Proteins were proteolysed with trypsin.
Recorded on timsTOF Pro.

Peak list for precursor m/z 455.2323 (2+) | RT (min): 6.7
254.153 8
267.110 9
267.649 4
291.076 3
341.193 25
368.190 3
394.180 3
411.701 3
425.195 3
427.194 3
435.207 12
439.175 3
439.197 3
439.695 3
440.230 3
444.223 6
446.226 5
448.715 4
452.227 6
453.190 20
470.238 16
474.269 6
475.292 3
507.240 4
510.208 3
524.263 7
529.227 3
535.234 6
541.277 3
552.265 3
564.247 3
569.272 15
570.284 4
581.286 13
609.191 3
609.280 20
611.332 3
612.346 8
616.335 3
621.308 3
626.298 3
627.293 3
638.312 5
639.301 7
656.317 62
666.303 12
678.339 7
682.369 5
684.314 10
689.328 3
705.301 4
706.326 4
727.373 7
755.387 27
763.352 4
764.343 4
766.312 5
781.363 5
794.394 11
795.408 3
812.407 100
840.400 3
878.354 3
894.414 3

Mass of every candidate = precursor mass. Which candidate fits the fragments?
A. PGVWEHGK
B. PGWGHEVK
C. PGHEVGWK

Answer: A

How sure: firm, 99%
Labelled peaks: 812.407: y7, 656.317: y5, 755.387: y6, 341.193: y3, 453.190: int. WEH, 470.238: y4, 569.272: b5, 794.394: y7-H2O, 267.110: int. EH, 254.153: b3, 678.339: a6, 452.227: y4-H2O, 446.226: prec-H2O 2+, 638.312: y5-H2O, 706.326: b6, 763.352: b7, 510.208: int. WEHG, 541.277: a5, 440.230: b4